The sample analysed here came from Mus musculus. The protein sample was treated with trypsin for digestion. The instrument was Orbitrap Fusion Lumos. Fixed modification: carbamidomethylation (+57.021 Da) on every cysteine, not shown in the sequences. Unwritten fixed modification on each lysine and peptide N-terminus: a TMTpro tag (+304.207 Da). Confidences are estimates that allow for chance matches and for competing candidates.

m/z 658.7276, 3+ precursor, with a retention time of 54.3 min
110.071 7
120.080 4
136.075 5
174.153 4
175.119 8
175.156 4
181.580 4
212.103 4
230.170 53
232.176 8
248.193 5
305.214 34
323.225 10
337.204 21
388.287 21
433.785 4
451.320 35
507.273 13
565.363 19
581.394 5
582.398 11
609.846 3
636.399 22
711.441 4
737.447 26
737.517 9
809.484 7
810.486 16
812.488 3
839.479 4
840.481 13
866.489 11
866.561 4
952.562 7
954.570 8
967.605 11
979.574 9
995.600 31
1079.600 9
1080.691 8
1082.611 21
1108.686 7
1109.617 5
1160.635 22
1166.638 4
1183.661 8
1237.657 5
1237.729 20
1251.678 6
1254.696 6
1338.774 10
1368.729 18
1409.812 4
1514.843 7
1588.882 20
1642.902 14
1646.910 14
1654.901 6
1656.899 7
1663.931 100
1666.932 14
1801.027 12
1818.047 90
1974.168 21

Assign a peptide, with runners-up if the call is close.
#1 KEELETANK - 99%

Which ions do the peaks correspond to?
451.320: y1; 565.363: y2; 636.399: y3; 737.447: y4; 866.489: y5; 979.574: y6; 1237.657: y8; 737.517: b1; 866.561: b2; 433.785: b2++; 995.600: b3; 1108.686: b4; 1237.729: b5; 1338.774: b6; 1409.812: b7; 967.605: a3; 1080.691: a4; 1974.168: p; 305.214: tag ion

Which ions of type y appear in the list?
y1, y2, y3, y4, y5, y6 and y8.

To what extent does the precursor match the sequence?
Calculation gives m/z 658.7278, hence an error of -0.3 ppm.

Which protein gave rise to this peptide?
DNA topoisomerase 2-beta (Top2b, Q64511), residues 22 to 30.